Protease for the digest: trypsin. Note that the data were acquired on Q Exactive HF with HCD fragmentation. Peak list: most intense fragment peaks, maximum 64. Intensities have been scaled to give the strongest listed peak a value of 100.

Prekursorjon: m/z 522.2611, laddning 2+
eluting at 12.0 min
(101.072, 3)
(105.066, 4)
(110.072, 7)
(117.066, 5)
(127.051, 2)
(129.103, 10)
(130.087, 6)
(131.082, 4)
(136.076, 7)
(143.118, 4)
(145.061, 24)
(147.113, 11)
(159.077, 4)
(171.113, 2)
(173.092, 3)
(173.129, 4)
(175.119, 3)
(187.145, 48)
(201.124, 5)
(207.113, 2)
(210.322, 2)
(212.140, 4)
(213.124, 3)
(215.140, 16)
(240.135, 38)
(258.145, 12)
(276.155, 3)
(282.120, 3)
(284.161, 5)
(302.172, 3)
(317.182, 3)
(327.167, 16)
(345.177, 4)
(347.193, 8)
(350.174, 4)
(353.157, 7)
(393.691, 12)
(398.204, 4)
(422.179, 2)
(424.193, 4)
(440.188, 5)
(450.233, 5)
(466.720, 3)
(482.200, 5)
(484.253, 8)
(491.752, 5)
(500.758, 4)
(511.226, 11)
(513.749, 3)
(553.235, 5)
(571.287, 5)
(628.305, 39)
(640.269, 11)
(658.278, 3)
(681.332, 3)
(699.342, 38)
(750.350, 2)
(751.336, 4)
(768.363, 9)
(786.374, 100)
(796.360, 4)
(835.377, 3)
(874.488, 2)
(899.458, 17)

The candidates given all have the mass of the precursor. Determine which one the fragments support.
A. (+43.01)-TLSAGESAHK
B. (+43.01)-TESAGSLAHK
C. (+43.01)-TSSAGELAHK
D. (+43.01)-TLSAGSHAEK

D. Match counts for b and y ions: 12 for A, 4 for B, 4 for C and 16 for D.

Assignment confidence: strong
What each peak is: 110.072 = immonium H; 117.066 = a1; 129.103 = y1-H2O; 130.087 = y1-NH3; 131.082 = internal-SA-CO; 145.061 = b1; 147.113 = y1; 159.077 = internal-SA; 173.129 = internal-LS-CO; 201.124 = internal-LS; 240.135 = b2-H2O; 258.145 = b2; 276.155 = y2; 282.120 = internal-GSH; 317.182 = a3; 327.167 = b3-H2O; 345.177 = b3; 347.193 = y3; 350.174 = y7^2+; 353.157 = internal-AGSH; 393.691 = y8^2+; 398.204 = b4-H2O; 450.233 = y9^2+; 484.253 = y4; 513.749 = precursor-NH3^2+; 571.287 = y5; 628.305 = y6; 681.332 = y7-H2O; 699.342 = y7; 750.350 = b8-H2O; 768.363 = b8; 786.374 = y8; 899.458 = y9